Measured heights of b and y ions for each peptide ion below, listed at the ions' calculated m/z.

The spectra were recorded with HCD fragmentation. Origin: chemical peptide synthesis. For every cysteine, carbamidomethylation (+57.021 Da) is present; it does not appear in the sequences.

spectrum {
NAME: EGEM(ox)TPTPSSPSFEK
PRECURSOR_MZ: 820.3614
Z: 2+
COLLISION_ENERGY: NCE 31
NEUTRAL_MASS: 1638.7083
Ion m/z    I          Ion
--------------------------------
147.113    12         y1
187.071    3          b2
276.155    6          y2
316.114    9          b3
423.224    5          y3
439.716    4          y8++
463.149    4          b4
510.256    4          y4
564.197    3          b5
589.290    4          y11++
607.309    48         y5
694.341    15         y6
781.373    7          y7
878.425    81         y8
979.473    13         y9
1076.526   100        y10
1177.573   19         y11
1324.609   2          y12
}

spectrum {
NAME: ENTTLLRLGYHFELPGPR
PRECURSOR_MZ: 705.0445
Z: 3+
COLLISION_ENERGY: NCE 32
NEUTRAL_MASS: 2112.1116
Ion m/z    I          Ion
--------------------------------
175.119    24         y1
244.093    24         b2
426.246    84         y4
476.754    40         y8++
539.330    44         y5
558.285    4          y9++
643.338    8          y11++
649.846    24         b11++
668.373    60         y6
721.389    16         y12++
723.380    16         b12++
777.931    48         y13++
787.902    28         b13++
815.441    92         y7
828.457    8          b7
834.473    48         y14++
844.444    8          b14++
884.996    80         y15++
935.520    100        y16++
952.500    20         y8
998.563    8          b9
1161.626   24         b10
}

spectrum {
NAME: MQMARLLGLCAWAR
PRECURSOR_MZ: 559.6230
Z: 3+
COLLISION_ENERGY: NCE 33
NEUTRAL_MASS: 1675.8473
Ion m/z    I          Ion
--------------------------------
175.119    7          y1
246.156    2          y2
260.106    13         b2
309.646    2          b5++
332.155    3          y5++
366.188    1          b6++
432.235    7          y3
503.272    11         y4
608.343    3          y10++
618.285    2          b5
643.861    19         y11++
663.303    16         y5
709.381    100        y12++
731.369    3          b6
773.411    44         y13++
776.387    2          y6
833.409    13         y7
844.453    1          b7
901.475    7          b8
946.493    3          y8
1014.559   3          b9
1059.577   2          y9
}

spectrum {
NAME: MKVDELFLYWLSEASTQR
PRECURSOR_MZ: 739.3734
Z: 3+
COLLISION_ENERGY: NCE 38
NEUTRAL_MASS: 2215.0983
Ion m/z    I          Ion
--------------------------------
175.119    19         y1
260.143    5          b2
303.178    4          y2
359.211    3          b3
404.225    8          y3
474.238    8          b4
491.257    29         y4
562.294    48         y5
603.281    3          b5
691.337    24         y6
716.365    12         b6
778.369    100        y7
863.433    11         b7
891.453    37         y8
976.517    15         b8
1077.532   13         y9
1139.581   12         b9
1240.596   4          y10
1325.660   2          b10
}

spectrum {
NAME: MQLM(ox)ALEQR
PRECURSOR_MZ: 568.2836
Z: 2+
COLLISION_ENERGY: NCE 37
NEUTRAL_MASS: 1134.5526
Ion m/z    I          Ion
--------------------------------
175.119    27         y1
260.106    100        b2
303.178    68         y2
373.190    18         b3
382.192    2          y6++
432.220    30         y3
520.226    3          b4
545.304    36         y4
616.341    94         y5
763.377    36         y6
876.461    35         y7
1004.519   5          y8
}

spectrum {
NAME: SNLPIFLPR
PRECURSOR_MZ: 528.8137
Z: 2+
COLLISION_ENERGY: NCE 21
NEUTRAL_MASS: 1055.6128
Ion m/z    I          Ion
--------------------------------
202.082    57         b2
272.172    8          y2
315.166    38         b3
371.734    47         y6++
385.256    5          y3
412.219    1          b4
428.276    19         y7++
525.303    2          b5
532.324    8          y4
645.408    6          y5
672.372    2          b6
742.461    100        y6
785.456    2          b7
855.545    6          y7
}

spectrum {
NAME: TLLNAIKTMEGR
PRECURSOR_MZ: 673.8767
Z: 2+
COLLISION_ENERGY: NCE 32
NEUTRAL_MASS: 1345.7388
Ion m/z    I          Ion
--------------------------------
175.119    10         y1
215.139    98         b2
232.140    29         y2
328.223    16         b3
361.183    11         y3
442.266    13         b4
453.247    6          y8++
492.223    16         y4
510.269    41         y9++
513.303    21         b5
558.310    6          b10++
566.811    98         y10++
593.271    62         y5
623.353    20         y11++
626.387    3          b6
721.366    100        y6
834.450    69         y7
855.530    2          b8
905.487    57         y8
1019.530   84         y9
1115.613   15         b10
1132.614   48         y10
}

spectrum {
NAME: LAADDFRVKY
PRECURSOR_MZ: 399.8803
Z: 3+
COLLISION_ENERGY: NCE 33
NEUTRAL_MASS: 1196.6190
Ion m/z    I          Ion
--------------------------------
182.081    60         y1
185.128    27         b2
310.176    22         y2
356.711    30         y5++
409.245    4          y3
414.224    12         y6++
471.738    18         y7++
507.256    27         y8++
542.775    11         y9++
565.346    19         y4
633.288    8          b6
712.414    100        y5
827.441    66         y6
942.468    95         y7
1013.505   21         y8
}

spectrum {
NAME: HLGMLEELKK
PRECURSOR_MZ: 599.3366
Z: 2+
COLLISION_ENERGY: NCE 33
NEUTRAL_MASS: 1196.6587
Ion m/z    I          Ion
--------------------------------
147.113    25         y1
251.150    100        b2
275.208    21         y2
308.172    6          b3
341.173    1          b6++
388.292    15         y3
439.212    9          b4
517.334    8          y4
530.807    3          y9++
552.296    9          b5
646.377    5          y5
681.339    12         b6
759.461    8          y6
810.381    32         b7
890.502    4          y7
923.466    27         b8
947.523    95         y8
1051.560   7          b9
1060.607   35         y9
}

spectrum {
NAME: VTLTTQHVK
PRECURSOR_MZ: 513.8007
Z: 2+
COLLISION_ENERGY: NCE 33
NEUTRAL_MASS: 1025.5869
Ion m/z    I          Ion
--------------------------------
147.113    12         y1
201.123    39         b2
246.181    8          y2
357.201    7          y6++
383.240    25         y3
413.743    16         y7++
415.255    2          b4
464.267    15         y8++
511.299    9          y4
612.346    41         y5
644.361    2          b6
713.394    100        y6
781.420    8          b7
826.478    80         y7
880.489    1          b8
927.526    32         y8
}